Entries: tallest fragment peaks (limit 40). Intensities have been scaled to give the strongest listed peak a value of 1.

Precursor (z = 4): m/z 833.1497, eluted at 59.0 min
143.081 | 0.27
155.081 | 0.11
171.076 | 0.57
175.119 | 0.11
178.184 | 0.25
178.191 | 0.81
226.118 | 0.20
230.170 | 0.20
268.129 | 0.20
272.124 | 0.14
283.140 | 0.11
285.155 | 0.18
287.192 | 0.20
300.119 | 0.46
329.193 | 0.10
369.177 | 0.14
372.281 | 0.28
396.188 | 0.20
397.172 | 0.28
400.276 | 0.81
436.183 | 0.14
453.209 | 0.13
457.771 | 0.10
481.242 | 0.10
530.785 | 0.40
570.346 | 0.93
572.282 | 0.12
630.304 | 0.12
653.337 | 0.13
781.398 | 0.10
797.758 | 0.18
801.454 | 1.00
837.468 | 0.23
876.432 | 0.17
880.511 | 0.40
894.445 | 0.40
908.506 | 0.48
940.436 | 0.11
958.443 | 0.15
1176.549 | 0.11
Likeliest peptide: [TMT6plex]-GLP[Oxidation]GP[Oxidation]PGAP[Oxidation]GPQGFQGPP[Oxidation]GEPGEP[Oxidation]GASGPM[Oxidation]GPR [unlikely] / [TMT6plex]-GLP[Oxidation]GP[Oxidation]PGAP[Oxidation]GPQGFQGPPGEP[Oxidation]GEP[Oxidation]GASGPM[Oxidation]GPR [unlikely] / [TMT6plex]-GLP[Oxidation]GPP[Oxidation]GAP[Oxidation]GP[Oxidation]QGFQGPPGEPGEP[Oxidation]GASGPM[Oxidation]GPR [unlikely]
Measured neutral mass: 3328.570 Da
Interpreted peaks under the best match: 175.119 = y1, 226.118 = internal PGA, 230.170 = intact tag, 268.129 = internal GP[Oxidation]P, 283.140 = internal GPQ, 287.192 = b1, 300.119 = internal P[Oxidation]GE, 329.193 = y3, 372.281 = a2, 396.188 = internal P[Oxidation]GPQ, 397.172 = internal PP[Oxidation]GE, 400.276 = b2, 453.209 = internal P[Oxidation]GPQG, 570.346 = b4, 630.304 = y6, 653.337 = y7-CH4SO, 781.398 = y9-CH4SO, 837.468 = b7, 880.511 = a8, 894.445 = y10-CH4SO, 908.506 = b8, 940.436 = y10-H2O, 958.443 = y10

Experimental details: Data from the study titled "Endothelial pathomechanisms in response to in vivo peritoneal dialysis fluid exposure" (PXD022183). Source species: Homo sapiens. The proteins underwent trypsin digestion. Recorded with HCD fragmentation (instrument: Q Exactive).